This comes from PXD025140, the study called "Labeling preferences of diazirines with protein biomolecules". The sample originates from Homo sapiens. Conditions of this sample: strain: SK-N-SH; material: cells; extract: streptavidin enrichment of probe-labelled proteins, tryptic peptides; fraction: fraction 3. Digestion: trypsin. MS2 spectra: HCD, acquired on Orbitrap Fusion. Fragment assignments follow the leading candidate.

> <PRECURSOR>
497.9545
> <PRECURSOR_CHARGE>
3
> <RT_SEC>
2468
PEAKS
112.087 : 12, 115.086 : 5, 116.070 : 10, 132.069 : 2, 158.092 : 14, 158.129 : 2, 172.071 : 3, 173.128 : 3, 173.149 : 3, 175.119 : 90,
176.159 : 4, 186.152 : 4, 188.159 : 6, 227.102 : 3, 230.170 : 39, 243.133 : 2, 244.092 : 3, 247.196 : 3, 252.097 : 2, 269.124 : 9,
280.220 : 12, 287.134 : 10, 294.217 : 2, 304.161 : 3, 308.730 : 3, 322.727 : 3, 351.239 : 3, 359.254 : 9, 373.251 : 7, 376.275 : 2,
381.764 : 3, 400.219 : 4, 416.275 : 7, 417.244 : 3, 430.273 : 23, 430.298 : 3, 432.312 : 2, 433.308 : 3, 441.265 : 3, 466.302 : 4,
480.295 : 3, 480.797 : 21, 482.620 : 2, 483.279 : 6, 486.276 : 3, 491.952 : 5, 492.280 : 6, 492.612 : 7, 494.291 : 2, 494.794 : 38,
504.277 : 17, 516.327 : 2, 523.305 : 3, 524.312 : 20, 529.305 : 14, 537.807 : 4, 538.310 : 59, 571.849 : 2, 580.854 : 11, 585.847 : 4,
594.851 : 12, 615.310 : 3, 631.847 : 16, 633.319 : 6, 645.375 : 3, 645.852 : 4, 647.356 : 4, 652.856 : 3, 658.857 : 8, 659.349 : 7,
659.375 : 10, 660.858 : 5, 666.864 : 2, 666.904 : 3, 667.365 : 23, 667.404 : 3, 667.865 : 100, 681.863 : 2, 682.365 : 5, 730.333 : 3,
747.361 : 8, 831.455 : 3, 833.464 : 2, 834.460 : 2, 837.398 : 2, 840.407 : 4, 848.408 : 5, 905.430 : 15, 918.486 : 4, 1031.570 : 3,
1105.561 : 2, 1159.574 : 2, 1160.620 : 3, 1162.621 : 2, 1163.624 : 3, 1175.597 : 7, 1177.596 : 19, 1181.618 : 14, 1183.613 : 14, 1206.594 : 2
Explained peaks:
y1 +R 175.12
y2 +E 304.16
y3 +L 417.24
y4 +S 504.28
y5 +E 633.32
y6 +N 747.36
y7 +T 848.41
y8 +G 905.43
b1^2+ +(tmt)-K(tmt) 294.22
b2^2+ +G 322.73
b3^2+ +T 373.25
b4^2+ +N 430.27
b5^2+ +E 494.79
b6^2+ +S 538.31
b7^2+ +L 594.85
b8^2+ +E 659.38
y1-NH3 158.09
y2-NH3 287.13
y3-NH3 400.22
y5-H2O 615.31
y6-NH3 730.33
b6-H2O^2+ 529.31
b7-H2O^2+ 585.85
precursor-H2O^3+ 491.95
precursor-NH3^3+ 492.28
int(LE) 243.13
int(NE) 244.09
immonium R-NH3 112.09
intact tag 230.17
precursor-NH3^3+ isotope 492.61
Peptide: (tmt)-K(tmt)GTNESLER
Estimated probability: 0.99
Modified residues: a TMT 6/10/11-plex tag on the N-terminus and a TMT 6/10/11-plex tag on K1 | Formula: C57[13C]8H112N16[15N]2O21 | Intensity explained: 48% | Species: Homo sapiens | Stretches of unproven order: none